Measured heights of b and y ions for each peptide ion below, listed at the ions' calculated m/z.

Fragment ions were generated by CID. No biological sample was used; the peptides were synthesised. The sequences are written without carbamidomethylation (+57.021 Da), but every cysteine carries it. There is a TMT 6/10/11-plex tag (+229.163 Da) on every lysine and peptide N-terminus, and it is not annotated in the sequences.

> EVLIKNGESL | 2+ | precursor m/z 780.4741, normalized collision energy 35
* 359.213;17 b_1
* 458.281;17 b_2
* 495.295;1 y_7^2+
* 521.357;18 b_5^2+
* 551.837;2 y_8^2+
* 571.365;21 b_3
* 578.379;19 b_6^2+
* 601.371;2 y_9^2+
* 606.889;15 b_7^2+
* 671.411;100 b_8^2+
* 684.449;16 b_4
* 714.927;57 b_9^2+
* 876.499;24 y_6
* 989.583;17 y_7
* 1041.707;4 b_5
* 1102.667;18 y_8
* 1201.735;14 y_9

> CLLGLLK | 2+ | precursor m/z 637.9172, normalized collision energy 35
* 376.276;44 y_1
* 390.201;51 b_1
* 489.360;45 y_2
* 503.285;54 b_2
* 602.444;18 y_3
* 616.369;65 b_3
* 659.465;100 y_4
* 673.390;34 b_4
* 772.549;67 y_5
* 786.474;52 b_5
* 885.633;47 y_6
* 899.559;35 b_6

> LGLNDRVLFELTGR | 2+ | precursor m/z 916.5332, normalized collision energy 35
* 343.254;9 b_1
* 400.276;7 b_2
* 446.272;26 y_4
* 513.360;9 b_3
* 545.822;11 y_9^2+
* 555.845;2 b_8^2+
* 575.315;4 y_5
* 603.336;2 y_10^2+
* 627.403;13 b_4
* 629.379;4 b_9^2+
* 660.357;2 y_11^2+
* 693.901;24 b_10^2+
* 716.899;2 y_12^2+
* 722.383;7 y_6
* 742.430;100 b_5
* 745.410;11 y_13^2+
* 750.443;13 b_11^2+
* 800.967;9 b_12^2+
* 829.477;33 b_13^2+
* 835.467;17 y_7
* 898.531;48 b_6
* 934.536;37 y_8
* 997.599;2 b_7
* 1090.637;43 y_9
* 1110.683;7 b_8
* 1257.752;7 b_9
* 1386.794;26 b_10
* 1499.878;4 b_11
* 1657.948;15 b_13